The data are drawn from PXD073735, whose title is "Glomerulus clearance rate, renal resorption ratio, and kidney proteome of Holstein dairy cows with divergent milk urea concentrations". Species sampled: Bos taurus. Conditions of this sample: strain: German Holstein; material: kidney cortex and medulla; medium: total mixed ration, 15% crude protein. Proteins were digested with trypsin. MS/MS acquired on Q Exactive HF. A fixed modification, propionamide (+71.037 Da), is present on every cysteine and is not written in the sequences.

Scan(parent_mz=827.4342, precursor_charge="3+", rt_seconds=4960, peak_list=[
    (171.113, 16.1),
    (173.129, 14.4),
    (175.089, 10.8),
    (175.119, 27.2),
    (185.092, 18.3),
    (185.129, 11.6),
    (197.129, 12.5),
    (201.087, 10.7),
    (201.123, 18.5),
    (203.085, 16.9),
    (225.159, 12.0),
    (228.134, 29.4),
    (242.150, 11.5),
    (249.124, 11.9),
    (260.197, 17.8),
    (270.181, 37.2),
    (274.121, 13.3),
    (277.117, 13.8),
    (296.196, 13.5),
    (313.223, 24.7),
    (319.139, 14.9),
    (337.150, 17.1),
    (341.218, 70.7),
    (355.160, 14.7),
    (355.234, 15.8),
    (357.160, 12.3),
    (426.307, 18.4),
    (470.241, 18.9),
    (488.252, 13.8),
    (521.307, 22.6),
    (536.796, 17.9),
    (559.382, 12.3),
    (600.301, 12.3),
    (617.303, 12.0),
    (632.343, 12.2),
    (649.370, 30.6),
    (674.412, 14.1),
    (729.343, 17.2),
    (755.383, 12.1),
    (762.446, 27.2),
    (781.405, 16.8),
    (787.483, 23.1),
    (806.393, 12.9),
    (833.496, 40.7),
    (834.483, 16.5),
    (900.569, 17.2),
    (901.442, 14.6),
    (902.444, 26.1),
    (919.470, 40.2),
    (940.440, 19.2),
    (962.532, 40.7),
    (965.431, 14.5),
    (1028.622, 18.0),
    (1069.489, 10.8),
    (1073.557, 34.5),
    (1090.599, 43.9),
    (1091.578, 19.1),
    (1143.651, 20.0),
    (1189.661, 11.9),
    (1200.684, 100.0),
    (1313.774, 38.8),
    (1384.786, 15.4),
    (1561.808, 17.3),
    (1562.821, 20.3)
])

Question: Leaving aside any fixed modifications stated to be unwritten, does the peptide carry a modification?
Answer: Negative.

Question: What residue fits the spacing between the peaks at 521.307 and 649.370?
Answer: The residue matching the gap of 128.063 is glutamine (Q), residue mass 128.059.

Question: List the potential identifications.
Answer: MAATLFGNIPSSTVQEALQNFLK
Confidence in the match: near certain

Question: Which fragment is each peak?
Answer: 260.197 -> y2, 521.307 -> y4, 649.370 -> y5, 762.446 -> y6, 833.496 -> y7, 962.532 -> y8, 1090.599 -> y9, 1189.661 -> y10, 1561.808 -> y14, 781.405 -> y14^2+, 203.085 -> b2, 274.121 -> b3, 488.252 -> b5, 806.393 -> b8, 919.470 -> b9, 632.343 -> y5-17, 1073.557 -> y9-17, 536.796 -> y9-18^2+, 357.160 -> b4-18, 470.241 -> b5-18, 617.303 -> b6-18, 901.442 -> b9-18, 902.444 -> b9-17, 175.089 -> a2, 319.139 -> internal FGN, 600.301 -> internal PSSTVQ, 1562.821 -> y14 isotope
Probable second peptide in the scan: IGVAIGDQILDLSVIK (2+, m/z 827.49): 171.113 -> b2, 270.181 -> b3, 341.218 -> b4, 559.382 -> y5, 674.412 -> y6, 1200.684 -> y11, 1313.774 -> y12